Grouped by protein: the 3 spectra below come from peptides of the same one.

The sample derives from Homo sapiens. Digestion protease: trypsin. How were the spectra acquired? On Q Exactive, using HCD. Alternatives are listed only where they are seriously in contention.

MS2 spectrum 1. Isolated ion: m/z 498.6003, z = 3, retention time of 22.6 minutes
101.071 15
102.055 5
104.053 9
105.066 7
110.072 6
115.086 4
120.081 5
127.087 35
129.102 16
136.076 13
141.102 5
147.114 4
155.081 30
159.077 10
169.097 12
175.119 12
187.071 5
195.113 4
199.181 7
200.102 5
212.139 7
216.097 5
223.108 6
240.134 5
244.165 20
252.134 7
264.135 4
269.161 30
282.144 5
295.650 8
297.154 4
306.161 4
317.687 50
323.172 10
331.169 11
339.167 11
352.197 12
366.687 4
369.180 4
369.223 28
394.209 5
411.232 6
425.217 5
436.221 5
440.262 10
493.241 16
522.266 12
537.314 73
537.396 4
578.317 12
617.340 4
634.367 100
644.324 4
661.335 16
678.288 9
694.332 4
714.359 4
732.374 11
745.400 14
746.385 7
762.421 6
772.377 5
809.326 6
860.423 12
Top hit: GPPSPGPAAQPPAPPR (0.98)
What each peak is: 175.119 [y1] | 369.223 [y3] | 440.262 [y4] | 537.314 [y5] | 269.161 [y5^2] | 634.367 [y6] | 317.687 [y6^2] | 762.421 [y7] | 578.317 [y12^2] | 155.081 [b2] | 252.134 [b3] | 339.167 [b4] | 436.221 [b5] | 493.241 [b6] | 661.335 [b8] | 732.374 [b9] | 860.423 [b10] | 352.197 [y3-17] | 617.340 [y6-17] | 745.400 [y7-17] | 714.359 [b9-18] | 127.087 [a2] | 141.102 [int PA-28] | 169.097 [int PA] | 195.113 [int PP] | 200.102 [int AQ] | 240.134 [int PAA] | 264.135 [int PPS-18] | 282.144 [int PPS] | 297.154 [int AQP] | 323.172 [int QPP] | 394.209 [int AQPP] | 522.266 [int PGPAAQ] | 101.071 [immonium Q]

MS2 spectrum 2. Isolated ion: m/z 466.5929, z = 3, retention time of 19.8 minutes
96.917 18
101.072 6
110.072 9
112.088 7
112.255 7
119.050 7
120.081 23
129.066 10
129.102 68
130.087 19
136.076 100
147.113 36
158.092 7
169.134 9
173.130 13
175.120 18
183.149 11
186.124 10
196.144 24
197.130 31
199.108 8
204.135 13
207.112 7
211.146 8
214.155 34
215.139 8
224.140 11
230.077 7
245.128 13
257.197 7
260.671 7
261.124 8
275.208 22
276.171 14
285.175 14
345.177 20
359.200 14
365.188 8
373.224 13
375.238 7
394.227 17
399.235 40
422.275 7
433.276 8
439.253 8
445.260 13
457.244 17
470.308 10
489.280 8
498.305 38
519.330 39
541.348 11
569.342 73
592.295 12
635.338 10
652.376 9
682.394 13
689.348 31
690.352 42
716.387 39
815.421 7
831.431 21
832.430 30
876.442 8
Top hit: RLEVAM(ox)YPFKK (0.99)
What each peak is: 147.113 [y1] | 275.208 [y2] | 422.275 [y3] | 519.330 [y4] | 682.394 [y5] | 399.235 [b3] | 498.305 [b4] | 569.342 [b5] | 285.175 [b5^2] | 129.102 [y1-18] | 130.087 [y1-17] | 257.197 [y2-18] | 276.171 [b5-18^2] | 652.376 [b6-64] | 470.308 [a4] | 541.348 [a5] | 445.260 [precursor-64^3] | 245.128 [int PF] | 261.124 [int YP] | 373.224 [int PFK] | 112.088 [immonium R-17] | 120.081 [immonium F] | 136.076 [immonium Y]

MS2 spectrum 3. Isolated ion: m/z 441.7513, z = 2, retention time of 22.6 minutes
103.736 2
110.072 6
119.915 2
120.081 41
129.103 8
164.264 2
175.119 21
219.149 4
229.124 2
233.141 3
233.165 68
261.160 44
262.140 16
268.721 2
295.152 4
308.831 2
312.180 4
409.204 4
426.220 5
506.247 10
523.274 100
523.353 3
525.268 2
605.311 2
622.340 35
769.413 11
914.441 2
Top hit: LFVPNHR (0.99)
What each peak is: 175.119 [y1] | 312.180 [y2] | 426.220 [y3] | 523.274 [y4] | 262.140 [y4^2] | 622.340 [y5] | 769.413 [y6] | 261.160 [b2] | 295.152 [y2-17] | 506.247 [y4-17] | 605.311 [y5-17] | 233.165 [a2] | 110.072 [immonium H] | 120.081 [immonium F]

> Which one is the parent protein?
Selenoprotein N (SELENON, Q9NZV5).

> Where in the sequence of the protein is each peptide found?
GPPSPGPAAQPPAPPR (10-25), LFVPNHR (331-337), RLEVAMYPFKK (417-427).

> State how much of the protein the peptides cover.
The peptides include 34 of the 590 residues of the protein (6%).